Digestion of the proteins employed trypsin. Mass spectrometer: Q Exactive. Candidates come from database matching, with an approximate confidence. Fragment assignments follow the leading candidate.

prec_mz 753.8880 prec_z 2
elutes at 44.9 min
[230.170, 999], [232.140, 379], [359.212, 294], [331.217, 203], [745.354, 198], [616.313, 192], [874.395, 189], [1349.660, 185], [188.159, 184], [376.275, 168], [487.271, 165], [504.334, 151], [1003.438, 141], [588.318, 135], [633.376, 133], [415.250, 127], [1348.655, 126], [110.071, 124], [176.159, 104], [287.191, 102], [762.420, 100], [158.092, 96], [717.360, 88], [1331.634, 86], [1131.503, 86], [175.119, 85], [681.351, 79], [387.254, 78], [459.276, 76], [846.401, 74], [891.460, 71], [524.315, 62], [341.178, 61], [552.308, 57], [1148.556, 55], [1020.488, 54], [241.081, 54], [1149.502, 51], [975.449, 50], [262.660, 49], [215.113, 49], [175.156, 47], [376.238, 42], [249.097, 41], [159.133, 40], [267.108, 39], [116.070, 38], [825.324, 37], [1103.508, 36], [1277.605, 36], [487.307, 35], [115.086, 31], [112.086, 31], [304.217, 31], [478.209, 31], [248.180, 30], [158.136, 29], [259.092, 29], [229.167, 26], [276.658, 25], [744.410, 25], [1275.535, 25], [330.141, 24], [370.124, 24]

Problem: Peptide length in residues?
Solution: The peptide is 8 residues long.

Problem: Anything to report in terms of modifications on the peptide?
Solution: Yes. Modification(s): a TMT 6/10/11-plex tag on the N-terminus and a TMT 6/10/11-plex tag on K8.

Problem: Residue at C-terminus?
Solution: K = lysine.

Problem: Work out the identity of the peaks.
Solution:
whole tag	230.17
b1	359.21
a1	331.22
b4	745.35
b3	616.31
b5	874.40
y1	376.28
b2	487.27
y2	504.33
b6	1003.44
a3	588.32
y3	633.38
y4	762.42
a4	717.36
b7	1131.50
a2	459.28
a5	846.40
y5	891.46
y7	1148.56
a6	975.45
a7	1103.51
y2-NH3	487.31
y4-H2O	744.41

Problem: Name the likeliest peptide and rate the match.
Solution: [TMT6plex]-EQEEEEQK[TMT6plex] (confidence 99%)
Likely interfering peptide: [TMT6plex]-GQHEMSEMDGR (2+, m/z 753.34): y1 175.12, y2 232.14, b2 415.25, y4 478.21, b3 552.31, b4 681.35, y7 825.32